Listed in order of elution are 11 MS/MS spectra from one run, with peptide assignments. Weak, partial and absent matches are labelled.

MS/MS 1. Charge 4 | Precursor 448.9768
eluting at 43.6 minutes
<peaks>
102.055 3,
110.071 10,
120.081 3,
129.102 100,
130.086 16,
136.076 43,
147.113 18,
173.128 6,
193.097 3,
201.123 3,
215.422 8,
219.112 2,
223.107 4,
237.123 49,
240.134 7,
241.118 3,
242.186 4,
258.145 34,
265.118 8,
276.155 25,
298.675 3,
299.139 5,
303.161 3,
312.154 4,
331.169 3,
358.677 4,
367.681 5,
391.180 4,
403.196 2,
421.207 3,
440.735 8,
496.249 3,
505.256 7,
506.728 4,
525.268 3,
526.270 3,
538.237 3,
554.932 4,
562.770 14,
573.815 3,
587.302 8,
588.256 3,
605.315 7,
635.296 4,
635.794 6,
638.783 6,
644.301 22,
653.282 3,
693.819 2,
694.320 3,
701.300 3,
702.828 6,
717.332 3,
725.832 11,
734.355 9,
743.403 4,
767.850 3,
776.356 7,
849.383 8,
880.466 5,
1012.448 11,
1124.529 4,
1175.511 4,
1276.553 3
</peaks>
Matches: unidentified

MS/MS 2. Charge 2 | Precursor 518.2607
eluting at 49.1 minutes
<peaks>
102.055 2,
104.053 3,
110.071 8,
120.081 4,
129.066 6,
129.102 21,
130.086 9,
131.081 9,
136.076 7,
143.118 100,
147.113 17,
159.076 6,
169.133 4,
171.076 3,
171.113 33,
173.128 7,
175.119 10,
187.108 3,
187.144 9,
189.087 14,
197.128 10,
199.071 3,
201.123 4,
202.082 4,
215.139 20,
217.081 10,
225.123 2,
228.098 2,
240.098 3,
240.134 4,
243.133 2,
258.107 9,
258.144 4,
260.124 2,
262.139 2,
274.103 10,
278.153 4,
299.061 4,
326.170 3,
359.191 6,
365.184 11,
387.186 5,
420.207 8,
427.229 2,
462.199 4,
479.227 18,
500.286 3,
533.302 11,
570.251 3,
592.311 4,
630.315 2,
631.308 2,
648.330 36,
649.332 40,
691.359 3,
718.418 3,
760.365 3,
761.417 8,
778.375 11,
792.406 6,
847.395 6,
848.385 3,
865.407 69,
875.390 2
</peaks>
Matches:
#1 AVSQ[Deamidated]GINSMK | confident, 99%
Modified residues: deamidation on Q4 | Backbone bonds with an ion: 8 of 9 | Stretches of unproven order: A1-V2
Peak assignments: y1 147.113, y2 278.153, y3 365.184, y4 479.227, y5 592.311, y6 649.332, y7 778.375, y8 865.407, b2 171.113, b3 258.144, b4 387.186, y1-H2O 129.102, y1-NH3 130.086, y4-NH3 462.199, y7-H2O 760.365, y8-H2O 847.395, y8-NH3 848.385, b3-H2O 240.134, a2 143.118, a4 359.191, int VS 187.108, int SQ[Deamidated]-CO 189.087, int SQ[Deamidated]-H2O 199.071, int NS 202.082, int SQ[Deamidated] 217.081, int SQ[Deamidated]G 274.103, imm(M) 104.053

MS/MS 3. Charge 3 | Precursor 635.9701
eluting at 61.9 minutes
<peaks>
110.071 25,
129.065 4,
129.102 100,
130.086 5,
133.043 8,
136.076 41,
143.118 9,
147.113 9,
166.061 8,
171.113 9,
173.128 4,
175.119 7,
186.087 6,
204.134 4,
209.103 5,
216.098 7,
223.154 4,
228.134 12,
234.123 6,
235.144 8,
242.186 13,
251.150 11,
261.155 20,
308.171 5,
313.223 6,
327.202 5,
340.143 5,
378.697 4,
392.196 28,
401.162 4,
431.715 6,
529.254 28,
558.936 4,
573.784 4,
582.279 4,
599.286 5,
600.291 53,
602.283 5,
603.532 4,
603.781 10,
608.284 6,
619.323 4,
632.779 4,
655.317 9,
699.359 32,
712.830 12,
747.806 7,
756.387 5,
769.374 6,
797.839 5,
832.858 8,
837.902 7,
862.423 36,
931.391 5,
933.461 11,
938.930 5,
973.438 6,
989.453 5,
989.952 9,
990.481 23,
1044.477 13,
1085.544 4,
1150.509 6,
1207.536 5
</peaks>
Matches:
#1 LRDFAEN[Ammonia-loss]SGAYVAHMGGK | likely, 65%
Peak assignments: y1 147.113, y2 204.134, y3 261.155, y4 392.196, y5 529.254, y6 600.291, y7 699.359, y8 862.423, y8²⁺ 431.715, y9 933.461, y10 990.481, b9 973.438, b10 1044.477, b11 1207.536, y1-H2O 129.102, y1-NH3 130.086, int GA 129.065, int VA-CO 143.118, int VA 171.113, int AH 209.103, int SGA 216.098, int VAH 308.171, int AHM 340.143, imm(H) 110.071, imm(Y) 136.076

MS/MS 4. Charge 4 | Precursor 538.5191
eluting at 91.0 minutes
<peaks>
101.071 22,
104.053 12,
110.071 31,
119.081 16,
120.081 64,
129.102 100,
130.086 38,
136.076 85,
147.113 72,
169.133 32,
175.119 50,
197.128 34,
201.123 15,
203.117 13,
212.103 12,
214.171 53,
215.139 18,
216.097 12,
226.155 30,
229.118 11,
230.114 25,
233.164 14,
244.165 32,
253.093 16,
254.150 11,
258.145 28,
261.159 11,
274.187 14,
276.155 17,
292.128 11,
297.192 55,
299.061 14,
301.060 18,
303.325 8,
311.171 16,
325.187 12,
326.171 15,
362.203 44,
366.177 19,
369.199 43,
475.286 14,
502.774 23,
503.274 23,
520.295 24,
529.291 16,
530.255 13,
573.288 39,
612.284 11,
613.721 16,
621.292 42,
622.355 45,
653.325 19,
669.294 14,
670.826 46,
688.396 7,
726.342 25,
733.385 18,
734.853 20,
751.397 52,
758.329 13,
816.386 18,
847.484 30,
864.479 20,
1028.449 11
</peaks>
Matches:
#1 KLFMYQVGRPNEN[Deamidated]GFGHR | probable, 95%
Modified residues: deamidation on N13 | Backbone bonds with an ion: 8 of 17 | Stretches of unproven order: K1-M4, G8-R9, P10-N13, G14-F15, G16-H17
Peak assignments: y1 175.119, y3 369.199, y5 573.288, y9 1028.449, y11²⁺ 621.292, y12²⁺ 670.826, y13²⁺ 734.853, y14²⁺ 816.386, b4 520.295, y11-H2O²⁺ 612.284, y13-NH3²⁺ 726.342, imm(Q) 101.071, imm(M) 104.053, imm(H) 110.071, imm(F) 120.081, imm(Y) 136.076

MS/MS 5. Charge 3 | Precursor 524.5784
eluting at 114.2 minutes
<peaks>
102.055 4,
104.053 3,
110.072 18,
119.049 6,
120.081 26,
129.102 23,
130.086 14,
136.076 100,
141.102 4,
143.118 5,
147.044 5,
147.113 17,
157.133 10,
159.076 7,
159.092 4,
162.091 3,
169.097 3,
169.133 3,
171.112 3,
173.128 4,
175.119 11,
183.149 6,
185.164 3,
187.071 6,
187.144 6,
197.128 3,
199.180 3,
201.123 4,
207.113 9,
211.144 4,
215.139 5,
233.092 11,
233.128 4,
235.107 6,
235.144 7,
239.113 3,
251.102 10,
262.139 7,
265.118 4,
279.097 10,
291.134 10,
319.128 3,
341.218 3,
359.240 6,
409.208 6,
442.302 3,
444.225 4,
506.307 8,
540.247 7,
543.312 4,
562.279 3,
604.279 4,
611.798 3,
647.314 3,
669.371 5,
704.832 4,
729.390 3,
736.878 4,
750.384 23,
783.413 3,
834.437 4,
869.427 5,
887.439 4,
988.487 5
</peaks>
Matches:
#1 YDASFTHPIMFS[Formyl]K | probable, 90%
Modified residues: formylation on S12 | Backbone bonds with an ion: 10 of 12 | Stretches of unproven order: S4-F5, P8-I9
Peak assignments: y1 147.113, y2 262.139, y3 409.208, y4 540.247, y6 750.384, y7 887.439, y7²⁺ 444.225, y8 988.487, y10²⁺ 611.798, y11²⁺ 647.314, y12²⁺ 704.832, b2 279.097, y1-H2O 129.102, y1-NH3 130.086, y7-H2O 869.427, a2 251.102, int AS 159.076, int PI-CO 183.149, int DA 187.071, int SF-CO 207.113, int PI 211.144, int SF 235.107, int TH 239.113, int PIMFS[Formyl] 604.279, imm(M) 104.053, imm(H) 110.072, imm(F) 120.081, imm(Y) 136.076

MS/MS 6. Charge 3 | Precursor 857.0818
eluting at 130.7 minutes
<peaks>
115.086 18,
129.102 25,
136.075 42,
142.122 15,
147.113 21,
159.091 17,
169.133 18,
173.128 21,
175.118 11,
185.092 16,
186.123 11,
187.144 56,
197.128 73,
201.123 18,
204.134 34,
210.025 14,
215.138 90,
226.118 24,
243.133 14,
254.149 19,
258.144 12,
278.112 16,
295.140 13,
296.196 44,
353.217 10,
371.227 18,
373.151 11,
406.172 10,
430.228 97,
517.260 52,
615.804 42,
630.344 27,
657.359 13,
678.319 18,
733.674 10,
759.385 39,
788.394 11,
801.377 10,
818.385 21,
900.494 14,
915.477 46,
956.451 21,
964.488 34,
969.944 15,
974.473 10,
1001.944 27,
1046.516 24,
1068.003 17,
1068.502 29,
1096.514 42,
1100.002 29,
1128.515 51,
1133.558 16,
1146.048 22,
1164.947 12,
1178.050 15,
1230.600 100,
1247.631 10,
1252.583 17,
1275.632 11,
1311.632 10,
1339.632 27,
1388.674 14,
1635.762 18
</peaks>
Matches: unassigned

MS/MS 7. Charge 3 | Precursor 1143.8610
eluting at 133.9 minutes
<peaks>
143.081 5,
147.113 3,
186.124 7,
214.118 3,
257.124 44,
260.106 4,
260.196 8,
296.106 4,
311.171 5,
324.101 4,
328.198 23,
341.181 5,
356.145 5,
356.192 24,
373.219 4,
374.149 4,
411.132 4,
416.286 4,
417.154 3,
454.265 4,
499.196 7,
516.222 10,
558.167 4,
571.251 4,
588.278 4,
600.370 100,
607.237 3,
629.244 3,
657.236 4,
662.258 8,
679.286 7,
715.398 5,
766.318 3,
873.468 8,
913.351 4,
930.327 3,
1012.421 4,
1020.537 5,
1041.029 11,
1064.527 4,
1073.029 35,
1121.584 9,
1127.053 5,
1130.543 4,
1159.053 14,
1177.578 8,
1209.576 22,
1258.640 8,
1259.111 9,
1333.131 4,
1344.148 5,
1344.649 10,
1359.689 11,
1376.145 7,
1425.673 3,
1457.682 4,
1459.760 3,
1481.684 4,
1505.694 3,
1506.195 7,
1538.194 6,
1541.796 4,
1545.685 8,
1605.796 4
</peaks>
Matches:
#1 AANVC[Carbamidomethyl]YSMVNGMPEEAIMVTHTFSADPSGTLK selected as M+1 | likely, 70%
#2 AANVC[Carbamidomethyl]YSMVN[Deamidated]GMPEEAIMVTHTFSADPSGTLK | unlikely, 15%
Peak assignments (best match): y1 147.113, y2 260.196, b2 143.081, b3 257.124, b4 356.192, b5 516.222, b6 679.286, b7 766.318, y13-NH3 1344.649, b5-NH3 499.196, b6-NH3 662.258, a4 328.198, int PEE 356.145, int NVC[Carbamidomethyl] 374.149, int C[Carbamidomethyl]YS 411.132

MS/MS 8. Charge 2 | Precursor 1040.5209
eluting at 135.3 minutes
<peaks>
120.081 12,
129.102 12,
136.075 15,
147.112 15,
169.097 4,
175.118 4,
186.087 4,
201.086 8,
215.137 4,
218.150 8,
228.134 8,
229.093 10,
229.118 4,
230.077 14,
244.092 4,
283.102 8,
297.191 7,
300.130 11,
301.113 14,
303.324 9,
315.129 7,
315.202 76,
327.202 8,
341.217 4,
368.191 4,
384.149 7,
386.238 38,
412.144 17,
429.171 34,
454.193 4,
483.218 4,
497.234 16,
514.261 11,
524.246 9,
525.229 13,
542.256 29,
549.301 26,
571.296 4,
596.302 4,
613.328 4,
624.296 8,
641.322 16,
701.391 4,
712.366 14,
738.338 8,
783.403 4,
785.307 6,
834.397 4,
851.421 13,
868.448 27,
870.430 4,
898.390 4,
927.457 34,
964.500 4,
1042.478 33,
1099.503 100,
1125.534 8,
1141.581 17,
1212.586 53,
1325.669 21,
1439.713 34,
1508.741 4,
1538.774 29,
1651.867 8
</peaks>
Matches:
#1 N[Deamidated]GGAQIVNLLGDGSAYYAPAK | likely, 80%
#2 NGGAQ[Deamidated]IVNLLGDGSAYYAPAK | unlikely, 10%
Peak assignments (best match): y1 147.112, y2 218.150, y3 315.202, y4 386.238, y5 549.301, y6 712.366, y7 783.403, y8 870.430, y9 927.457, y10 1042.478, y11 1099.503, y12 1212.586, y13 1325.669, y14 1439.713, y15 1538.774, y16 1651.867, b3 230.077, b4 301.113, b5 429.171, b6 542.256, b7 641.322, b9 868.448, y1-H2O 129.102, y3-H2O 297.191, b4-H2O 283.102, b5-NH3 412.144, b6-H2O 524.246, b6-NH3 525.229, b7-NH3 624.296, b8-NH3 738.338, b9-NH3 851.421, b10-NH3 964.500, a6 514.261, a7 613.328, int AP 169.097, int GGA 186.087, int NL 228.134, int IVN 327.202, int QIV 341.217, imm(Y) 136.075

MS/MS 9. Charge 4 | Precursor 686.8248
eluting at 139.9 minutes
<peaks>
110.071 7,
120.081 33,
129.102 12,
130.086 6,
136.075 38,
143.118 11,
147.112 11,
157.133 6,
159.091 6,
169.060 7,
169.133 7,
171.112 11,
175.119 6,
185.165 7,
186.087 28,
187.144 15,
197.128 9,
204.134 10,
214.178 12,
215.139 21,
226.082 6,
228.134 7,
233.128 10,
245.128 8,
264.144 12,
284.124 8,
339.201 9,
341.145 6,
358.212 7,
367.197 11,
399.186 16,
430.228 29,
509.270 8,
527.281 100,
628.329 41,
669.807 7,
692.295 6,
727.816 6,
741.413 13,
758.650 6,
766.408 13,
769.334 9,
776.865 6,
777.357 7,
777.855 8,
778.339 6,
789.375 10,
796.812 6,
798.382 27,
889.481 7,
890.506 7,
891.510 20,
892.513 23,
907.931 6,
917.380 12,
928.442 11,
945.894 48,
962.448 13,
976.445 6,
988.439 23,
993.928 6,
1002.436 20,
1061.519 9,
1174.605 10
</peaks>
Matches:
#1 ANLGPADYSPYPVATYDGILTPPEGK with a calcium ion in place of two protons (+37.947 Da) (unlocalised) | possible, 40%
Peak assignments: y1 147.112, y2 204.134, y4 430.228, y5 527.281, y5²⁺ 264.144, y6 628.329, y7 741.413, y15²⁺ 798.382, y17²⁺ 928.442, b2 186.087, y1-H2O 129.102, y1-NH3 130.086, y5-H2O 509.270, y15-H2O²⁺ 789.375, b2-NH3 169.060, int PAD 284.124, int LGPA 339.201, int GPAD 341.145, imm(Y) 136.075

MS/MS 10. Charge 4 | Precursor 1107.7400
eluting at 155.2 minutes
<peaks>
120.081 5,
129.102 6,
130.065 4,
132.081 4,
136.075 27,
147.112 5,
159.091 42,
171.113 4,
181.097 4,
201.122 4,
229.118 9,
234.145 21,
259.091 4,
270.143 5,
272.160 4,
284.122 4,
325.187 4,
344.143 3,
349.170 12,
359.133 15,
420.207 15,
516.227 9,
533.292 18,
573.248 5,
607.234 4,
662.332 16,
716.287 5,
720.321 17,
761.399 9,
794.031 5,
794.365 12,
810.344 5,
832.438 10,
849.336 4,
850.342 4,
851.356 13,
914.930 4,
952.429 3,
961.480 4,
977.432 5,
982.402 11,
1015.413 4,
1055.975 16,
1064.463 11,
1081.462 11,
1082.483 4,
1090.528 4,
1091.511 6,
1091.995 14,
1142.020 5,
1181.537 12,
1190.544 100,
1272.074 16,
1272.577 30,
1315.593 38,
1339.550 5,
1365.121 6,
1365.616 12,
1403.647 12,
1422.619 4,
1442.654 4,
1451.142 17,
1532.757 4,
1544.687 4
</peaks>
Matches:
#1 LDDTAGFMMVEEWGDVSYPTAFGMEDKSPEEEAVELADSK selected as M+2 | confident, 99%
Modified residues: none | Backbone bonds with an ion: 27 of 39 | Stretches of unproven order: L1-D2, T4-A5, G14-D15, T20-A21, F22-K27, S28-E30
Peak assignments: y1 147.112, y2 234.145, y3 349.170, y4 420.207, y5 533.292, y6 662.332, y7 761.399, y8 832.438, y9 961.480, y10 1090.528, y13 1403.647, y19²⁺ 1055.975, y21²⁺ 1142.020, y22²⁺ 1190.544, y22³⁺ 794.031, y23²⁺ 1272.074, y24²⁺ 1315.593, y25²⁺ 1365.121, y27²⁺ 1451.142, b2 229.118, b3 344.143, b5 516.227, b6 573.248, b7 720.321, b8 851.356, b9 982.402, b10 1081.462, b12 1339.550, y1-H2O 129.102, y20-H2O²⁺ 1082.483, y22-H2O²⁺ 1181.537, a2 201.122, int AV 171.113, int EE 259.091, int PTA 270.143, int WGD 359.133, imm(F) 120.081, imm(Y) 136.075, imm(W) 159.091, y22³⁺ iso1 794.365, y23²⁺ iso1 1272.577, y25²⁺ iso1 1365.616

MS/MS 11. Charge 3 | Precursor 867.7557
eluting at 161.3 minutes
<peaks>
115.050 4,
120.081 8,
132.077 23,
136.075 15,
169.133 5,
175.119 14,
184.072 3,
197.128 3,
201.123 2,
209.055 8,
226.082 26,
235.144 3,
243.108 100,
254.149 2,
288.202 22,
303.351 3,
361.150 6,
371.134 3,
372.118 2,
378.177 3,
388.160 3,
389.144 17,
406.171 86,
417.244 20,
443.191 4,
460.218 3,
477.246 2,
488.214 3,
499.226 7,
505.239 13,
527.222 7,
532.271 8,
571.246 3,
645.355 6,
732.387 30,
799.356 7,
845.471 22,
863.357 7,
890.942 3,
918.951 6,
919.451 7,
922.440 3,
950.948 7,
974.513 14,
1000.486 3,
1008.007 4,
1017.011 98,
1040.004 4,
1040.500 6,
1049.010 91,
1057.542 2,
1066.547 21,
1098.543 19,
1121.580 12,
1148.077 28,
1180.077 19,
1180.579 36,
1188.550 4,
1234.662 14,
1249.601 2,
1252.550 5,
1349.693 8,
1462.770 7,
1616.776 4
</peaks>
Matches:
#1 NKYVPVGPMDIDLFELSLDEIR, carrying a calcium ion in place of two protons (+37.947 Da) at an undetermined site | probable, 90%
Peak assignments: y1 175.119, y2 288.202, y3 417.244, y4 532.271, y5 645.355, y6 732.387, y7 845.471, y8 974.513, y9 1121.580, y10 1234.662, y11 1349.693, y12 1462.770, int PVG 254.149, imm(F) 120.081, imm(Y) 136.075

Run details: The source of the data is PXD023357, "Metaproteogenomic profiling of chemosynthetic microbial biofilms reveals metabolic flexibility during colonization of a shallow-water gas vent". Recorded for this sample: organism: microbial mat metagenome (Epsilon- and Gammaproteobacteria); material: filamentous microbial biofilm; setting: shallow-water marine gas vent, about 3 m depth; extract: total protein, Laemmli buffer and urea, in-gel trypsin digest; method: label-free nanoLC-MS/MS, C18, Q Exactive HF, data-dependent acquisition. The proteins had been digested by trypsin.